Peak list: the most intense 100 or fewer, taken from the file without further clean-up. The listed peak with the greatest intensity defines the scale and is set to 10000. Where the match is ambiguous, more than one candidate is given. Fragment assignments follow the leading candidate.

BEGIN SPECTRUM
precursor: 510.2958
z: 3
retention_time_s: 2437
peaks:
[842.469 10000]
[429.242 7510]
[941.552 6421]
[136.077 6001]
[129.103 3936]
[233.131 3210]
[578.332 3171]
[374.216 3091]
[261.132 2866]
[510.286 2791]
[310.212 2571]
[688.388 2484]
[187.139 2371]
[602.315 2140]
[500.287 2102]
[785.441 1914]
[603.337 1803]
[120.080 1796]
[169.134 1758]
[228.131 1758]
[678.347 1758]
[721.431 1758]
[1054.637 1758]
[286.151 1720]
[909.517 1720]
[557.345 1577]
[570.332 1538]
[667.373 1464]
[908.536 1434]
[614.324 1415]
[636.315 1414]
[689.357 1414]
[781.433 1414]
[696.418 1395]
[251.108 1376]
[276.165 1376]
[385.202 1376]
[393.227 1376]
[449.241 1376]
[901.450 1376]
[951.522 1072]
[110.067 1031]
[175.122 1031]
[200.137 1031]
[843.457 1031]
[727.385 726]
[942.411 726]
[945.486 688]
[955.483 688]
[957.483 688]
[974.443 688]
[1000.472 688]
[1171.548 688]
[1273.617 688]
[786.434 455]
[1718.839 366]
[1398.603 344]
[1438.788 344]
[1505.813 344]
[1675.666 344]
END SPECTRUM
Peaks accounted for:
y1-H2O: 129.103
a2: 233.131
b2: 261.132
b3-CH4SO: 310.212
b3: 374.216
y7 2+: 393.227
y4: 429.242
y5: 557.345
b5-H2O: 570.332
y11 2+: 578.332
y7: 785.441
y8: 842.469
y9: 941.552
y10: 1054.637
Peptide matches:
  M(+15.99)LITIVGEVKPNAK (prob. 0.99)
PTMs: oxidation on M1
Elemental formula: C68H121N17O20S
Monoisotopic mass: 1527.8695 Da
Error: -2.5 ppm
Cleavages seen: 8 of 13
Taxon: Cyprinus carpio

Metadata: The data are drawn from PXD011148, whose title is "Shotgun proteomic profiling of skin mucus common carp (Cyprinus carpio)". Sample species: Cyprinus carpio. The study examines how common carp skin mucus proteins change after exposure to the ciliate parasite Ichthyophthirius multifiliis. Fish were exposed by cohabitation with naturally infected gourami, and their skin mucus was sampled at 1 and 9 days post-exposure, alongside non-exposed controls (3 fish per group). Recorded for this sample: material: skin mucus; treatment: Ichthyophthirius multifiliis exposure by cohabitation; time: 1 day post-exposure; group: exposed 1 day. Digestion enzyme: trypsin. Instrument: TripleTOF 5600.